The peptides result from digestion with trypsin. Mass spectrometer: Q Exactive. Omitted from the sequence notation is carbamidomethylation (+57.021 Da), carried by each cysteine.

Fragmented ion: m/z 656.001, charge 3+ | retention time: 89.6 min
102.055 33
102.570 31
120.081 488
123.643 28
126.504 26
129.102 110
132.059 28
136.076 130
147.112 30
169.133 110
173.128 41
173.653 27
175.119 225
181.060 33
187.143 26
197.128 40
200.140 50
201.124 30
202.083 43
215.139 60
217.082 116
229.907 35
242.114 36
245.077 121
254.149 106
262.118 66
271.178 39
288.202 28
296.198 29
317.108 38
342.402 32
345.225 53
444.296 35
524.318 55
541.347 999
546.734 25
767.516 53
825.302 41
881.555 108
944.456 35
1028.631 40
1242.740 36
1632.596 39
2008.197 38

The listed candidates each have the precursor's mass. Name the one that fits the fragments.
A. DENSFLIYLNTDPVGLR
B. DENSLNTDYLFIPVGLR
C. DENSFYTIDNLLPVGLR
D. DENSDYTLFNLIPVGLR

Select D (DENSDYTLFNLIPVGLR).

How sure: 99%
Peak assignments: y1 +R (175.119), y2 +L (288.202), y3 +G (345.225), y4 +V (444.296), y5 +P (541.347), y5++ (271.178), y7 +LI (767.516), y8 +N (881.555), y9 +F (1028.631), y11 +TL (1242.740), b2 +DE (245.077), b7 (825.302), y5-NH3 (524.318), a2 (217.082), int PV-CO (169.133), int TL-CO (187.143), int PV (197.128), int NS (202.083), int TL (215.139), int PVG (254.149), int FN (262.118), int NSD (317.108), imm. E (102.055), imm. F (120.081), imm. Y (136.076)